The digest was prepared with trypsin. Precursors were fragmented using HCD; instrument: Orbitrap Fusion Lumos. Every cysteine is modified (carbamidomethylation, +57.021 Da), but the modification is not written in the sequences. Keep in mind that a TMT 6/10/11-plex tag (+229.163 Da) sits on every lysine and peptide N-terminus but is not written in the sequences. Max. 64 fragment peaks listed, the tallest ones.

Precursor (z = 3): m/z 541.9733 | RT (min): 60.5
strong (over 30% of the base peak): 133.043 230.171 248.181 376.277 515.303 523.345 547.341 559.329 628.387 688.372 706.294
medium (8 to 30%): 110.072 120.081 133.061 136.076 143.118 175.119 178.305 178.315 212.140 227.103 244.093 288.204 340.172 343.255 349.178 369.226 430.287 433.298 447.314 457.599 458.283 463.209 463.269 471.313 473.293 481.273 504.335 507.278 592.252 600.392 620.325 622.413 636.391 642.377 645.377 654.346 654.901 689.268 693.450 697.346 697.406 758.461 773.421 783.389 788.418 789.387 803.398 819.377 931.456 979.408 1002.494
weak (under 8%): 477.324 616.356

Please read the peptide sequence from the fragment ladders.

A precursor at m/z 541.9733 with charge 3+ means a neutral mass of 1622.898 Da.

y series, reading in from the C-terminus, initial value water plus a proton (19.018):
y1 376.277: +357.259 = K(+229.16)
y2 523.345: +147.068 = F
y3 622.413: +99.068 = V
y4 693.450: +71.037 = A
Delta (MH+ - last y): 930.46 = an unresolved gap

We read the b series from the N-terminus, starting from a proton (1.007):
b1 343.255: +342.248 = L/I with the terminal +229.16
b2 430.287: +87.032 = S
b3 559.329: +129.042 = E
b4 688.372: +129.043 = E
b5 803.398: +115.026 = D
b6 931.456: +128.058 = Q
b7 1002.494: +71.038 = A
Step from the final b ion to the whole peptide (MH+ - H2O): 603.40 = an unresolved gap

LSEEDQAVFK, calculated mass 1622.892 Da, is the peptide that was matched. Caveat: nothing in these steps tells L from I.

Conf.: 99%
Annotation:
* 120.081 = Imm-F
* 230.171 = tag ion
* 343.255 = b1
* 376.277 = y1
* 430.287 = b2
* 523.345 = y2
* 559.329 = b3
* 622.413 = y3
* 688.372 = b4
* 693.450 = y4
* 803.398 = b5
* 931.456 = b6
* 1002.494 = b7